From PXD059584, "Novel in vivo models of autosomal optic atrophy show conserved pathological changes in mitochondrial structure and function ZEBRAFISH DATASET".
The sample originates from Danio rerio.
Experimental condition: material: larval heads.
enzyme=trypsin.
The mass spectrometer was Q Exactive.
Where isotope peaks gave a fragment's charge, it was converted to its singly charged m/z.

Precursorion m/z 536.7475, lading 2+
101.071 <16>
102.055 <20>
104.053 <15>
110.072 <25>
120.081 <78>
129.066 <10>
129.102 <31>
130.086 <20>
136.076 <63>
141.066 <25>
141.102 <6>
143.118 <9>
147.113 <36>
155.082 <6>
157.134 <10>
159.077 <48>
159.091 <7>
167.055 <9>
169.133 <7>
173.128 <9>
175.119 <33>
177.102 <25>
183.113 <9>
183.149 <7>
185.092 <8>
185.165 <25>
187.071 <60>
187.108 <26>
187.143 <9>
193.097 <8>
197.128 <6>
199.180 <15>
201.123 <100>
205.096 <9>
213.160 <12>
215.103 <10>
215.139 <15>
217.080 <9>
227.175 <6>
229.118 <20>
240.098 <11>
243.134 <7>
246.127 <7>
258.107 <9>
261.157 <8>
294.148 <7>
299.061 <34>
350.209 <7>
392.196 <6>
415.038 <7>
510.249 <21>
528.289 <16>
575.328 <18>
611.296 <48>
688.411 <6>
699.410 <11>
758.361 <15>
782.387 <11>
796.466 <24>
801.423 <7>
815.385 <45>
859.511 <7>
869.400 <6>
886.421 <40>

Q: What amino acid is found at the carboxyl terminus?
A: Arginine, symbol R.

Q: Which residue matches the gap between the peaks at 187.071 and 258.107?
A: A residue mass of 71.037, that of alanine (A), matches the observed gap of 71.036.

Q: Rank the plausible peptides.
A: GEAGFTGFMR
Est. probability: 0.99

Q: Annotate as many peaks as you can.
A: 102.055 (Imm-E), 104.053 (Imm-M), 120.081 (Imm-F), 159.077 (a2), 175.119 (y1), 187.071 (b2), 240.098 (b3-H2O), 258.107 (b3), 510.249 (y4), 611.296 (y5), 758.361 (y6), 815.385 (y7), 869.400 (y8-NH3), 886.421 (y8)

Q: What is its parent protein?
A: Protein disulfide-isomerase A5 (pdia5, A8WG75), residues 502 to 511.

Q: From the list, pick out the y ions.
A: y1, y4, y5, y6, y7 and y8.

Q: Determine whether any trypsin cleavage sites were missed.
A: Zero missed sites.